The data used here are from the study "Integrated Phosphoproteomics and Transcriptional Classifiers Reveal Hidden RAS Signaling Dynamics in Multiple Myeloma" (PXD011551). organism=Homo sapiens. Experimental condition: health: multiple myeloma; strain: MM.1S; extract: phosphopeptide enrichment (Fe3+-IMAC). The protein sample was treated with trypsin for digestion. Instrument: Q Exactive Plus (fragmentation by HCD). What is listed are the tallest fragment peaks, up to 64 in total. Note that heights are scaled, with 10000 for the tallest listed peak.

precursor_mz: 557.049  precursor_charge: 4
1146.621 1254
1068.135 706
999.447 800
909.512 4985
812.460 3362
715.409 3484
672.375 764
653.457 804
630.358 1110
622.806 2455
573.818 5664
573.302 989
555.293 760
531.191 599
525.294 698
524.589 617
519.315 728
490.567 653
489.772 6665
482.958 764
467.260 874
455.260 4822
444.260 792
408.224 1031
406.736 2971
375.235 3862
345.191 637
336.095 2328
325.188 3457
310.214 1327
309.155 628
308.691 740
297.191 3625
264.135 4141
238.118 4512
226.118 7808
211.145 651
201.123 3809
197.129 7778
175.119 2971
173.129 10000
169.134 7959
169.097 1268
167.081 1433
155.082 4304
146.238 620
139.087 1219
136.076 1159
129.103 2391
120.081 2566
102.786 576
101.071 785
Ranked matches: {"TVFPGAVPVLPAS[Phospho]PPPKDSLR": "secure"}
Modified residues: phosphorylation on S13
Calculated mass: 2224.1657 Da
Explained intensity: 76%
Cleavages seen: 9 of 20
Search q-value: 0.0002
From protein: Epidermal growth factor receptor substrate 15-like 1 (EPS15L1, Q9UBC2)
Residues: 217-237
Interpreted peaks: imm. F at 120.081; internal-PG at 155.082; internal-PA at 169.097; internal-VP-CO at 169.134; a2 at 173.129; y1 at 175.119; internal-VP at 197.129; b2 at 201.123; internal-LP at 211.145; internal-PGA at 226.118; internal-PVL at 310.214; internal-PGAV at 325.188; internal-PAS[Phospho] at 336.095; y3 at 375.235; y7²⁺ at 406.736; y8²⁺ at 455.260; y9-H3PO4²⁺ at 489.772; y10-H3PO4²⁺ at 525.294; b6-H2O at 555.293; b6 at 573.302; y11-H3PO4²⁺ at 573.818; y11²⁺ at 622.806; y12-H3PO4²⁺ at 630.358; b7 at 672.375; y6 at 715.409; y7 at 812.460; y8 at 909.512; y11-H3PO4 at 1146.621